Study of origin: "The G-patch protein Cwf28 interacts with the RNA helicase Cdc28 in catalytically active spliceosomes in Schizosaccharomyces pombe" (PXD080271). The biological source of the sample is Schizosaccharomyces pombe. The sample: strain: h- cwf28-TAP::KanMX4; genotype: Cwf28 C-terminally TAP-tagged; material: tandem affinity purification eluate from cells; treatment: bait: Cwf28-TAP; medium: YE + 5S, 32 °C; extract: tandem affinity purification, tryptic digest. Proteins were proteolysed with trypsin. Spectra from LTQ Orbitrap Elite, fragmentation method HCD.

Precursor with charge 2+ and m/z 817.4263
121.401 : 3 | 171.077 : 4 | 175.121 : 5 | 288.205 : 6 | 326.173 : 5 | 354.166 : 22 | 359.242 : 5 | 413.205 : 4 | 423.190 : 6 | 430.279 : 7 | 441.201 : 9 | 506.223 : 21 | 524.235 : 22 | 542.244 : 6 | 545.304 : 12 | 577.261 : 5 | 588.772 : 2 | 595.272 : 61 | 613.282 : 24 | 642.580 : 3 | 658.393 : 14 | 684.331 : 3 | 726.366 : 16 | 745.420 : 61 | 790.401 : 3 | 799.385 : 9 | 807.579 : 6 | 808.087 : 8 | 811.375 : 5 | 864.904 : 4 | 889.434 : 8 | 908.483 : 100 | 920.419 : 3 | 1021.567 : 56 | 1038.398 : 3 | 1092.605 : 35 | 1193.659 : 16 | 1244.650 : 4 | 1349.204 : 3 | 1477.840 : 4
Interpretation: [Gln->pyro-Glu]-QELSTALYSLDAALR, secure, 99%
PTMs: cyclisation to pyroglutamate on the N-terminus; Calculated monoisotopic mass: 1632.8359 Da; Matched intensity: 85%; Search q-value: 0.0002; From protein: Pre-mRNA-processing factor 19 (prp19, O14011); Neutral mass: 1632.838 Da; Order not fixed by the main ion series: Q1-L3
Annotation: y1 (175.12), y2 (288.21), y3 (359.24), y4 (430.28), y5 (545.30), y6 (658.39), y7 (745.42), y8 (908.48), y9 (1021.57), y10 (1092.61), y11 (1193.66), b3 (354.17), b4 (441.20), b5 (542.24), b6 (613.28), b7 (726.37), b8 (889.43), b4-H2O (423.19), b5-H2O (524.24), b6-H2O (595.27), a3 (326.17), a4 (413.21)